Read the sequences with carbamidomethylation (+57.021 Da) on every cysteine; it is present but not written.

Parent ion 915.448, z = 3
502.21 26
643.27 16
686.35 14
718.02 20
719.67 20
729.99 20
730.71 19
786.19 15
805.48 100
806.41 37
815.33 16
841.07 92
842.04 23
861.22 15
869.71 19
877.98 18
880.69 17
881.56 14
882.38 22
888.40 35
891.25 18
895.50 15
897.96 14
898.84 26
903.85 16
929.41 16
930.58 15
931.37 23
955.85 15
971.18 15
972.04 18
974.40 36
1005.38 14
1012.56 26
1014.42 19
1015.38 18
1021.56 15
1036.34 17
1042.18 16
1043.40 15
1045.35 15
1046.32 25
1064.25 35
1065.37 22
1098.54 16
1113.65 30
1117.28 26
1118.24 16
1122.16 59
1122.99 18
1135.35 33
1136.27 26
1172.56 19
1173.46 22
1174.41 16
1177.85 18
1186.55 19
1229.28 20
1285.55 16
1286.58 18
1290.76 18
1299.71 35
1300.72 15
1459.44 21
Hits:
1) DATN[Deamidated]VGDEGGFAPNILENNEALELLK (medium, 75%)
Measured neutral mass: 2743.322 Da
Fragment assignments:
| m/z | ion |
|---|---|
| 502.21 | y4 or b5 |
| 643.27 | y11++ |
| 686.35 | y6 |
| 786.19 | b8-NH3 |
| 805.48 | y14++ |
| 815.33 | y7 |
| 841.07 | y15++ |
| 929.41 | y8 |
| 1036.34 | y19++ or a11 |
| 1046.32 | b11-H2O |
| 1064.25 | b11 |
| 1117.28 | b12-H2O |
| 1118.24 | b12-H2O 13C |
| 1122.16 | y21++ or b22++ |
| 1135.35 | b12 |
| 1136.27 | b12 13C |
| 1172.56 | y10 |
| 1186.55 | b23++ |
| 1229.28 | y23++ |
| 1285.55 | y11 |
| 1299.71 | b25++ |
| 1459.44 | b15 |

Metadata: Cleavage enzyme: trypsin. Frag. method: CID. Expect fragment mass errors of up to 0.5 m/z.